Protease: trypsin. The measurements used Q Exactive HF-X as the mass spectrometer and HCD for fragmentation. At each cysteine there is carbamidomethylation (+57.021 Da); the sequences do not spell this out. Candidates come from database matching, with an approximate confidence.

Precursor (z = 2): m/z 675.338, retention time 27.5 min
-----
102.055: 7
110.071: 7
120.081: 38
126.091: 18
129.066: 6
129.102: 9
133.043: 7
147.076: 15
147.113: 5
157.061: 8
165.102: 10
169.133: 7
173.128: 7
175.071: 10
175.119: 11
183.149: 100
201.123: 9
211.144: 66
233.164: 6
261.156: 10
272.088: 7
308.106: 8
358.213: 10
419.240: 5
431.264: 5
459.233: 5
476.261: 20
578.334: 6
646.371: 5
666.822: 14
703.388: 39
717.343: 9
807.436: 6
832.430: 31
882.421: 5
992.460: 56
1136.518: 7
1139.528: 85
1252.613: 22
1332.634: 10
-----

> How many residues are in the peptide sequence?
11 residues long.

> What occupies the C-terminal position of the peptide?
Arginine (R).

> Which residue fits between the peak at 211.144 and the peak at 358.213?
The spacing of 147.069 matches phenylalanine (F), whose residue mass is 147.068.

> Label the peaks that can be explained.
183.149: a2
1139.528: y9
211.144: b2
992.460: y8
703.388: y6
120.081: F immonium
832.430: y7
1252.613: y10
476.261: y4
126.091: K(ac)-NH3 immonium
666.822: p-NH3 2+
175.119: y1
358.213: b3
308.106: int. FC
133.043: C(cam) immonium
102.055: E immonium
459.233: y4-NH3
646.371: y5
419.240: y3

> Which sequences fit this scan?
1) PLFCEGK(+42.01)GPFR, firm, 99%

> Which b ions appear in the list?
b2 and b3.

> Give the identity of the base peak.
m/z 183.149 is due to a2, that is, the first 2 residues (PL), charge 1+, minus CO.

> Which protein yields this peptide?
Urocanate hydratase (hutU, Q9KZ75), residues 346 to 356.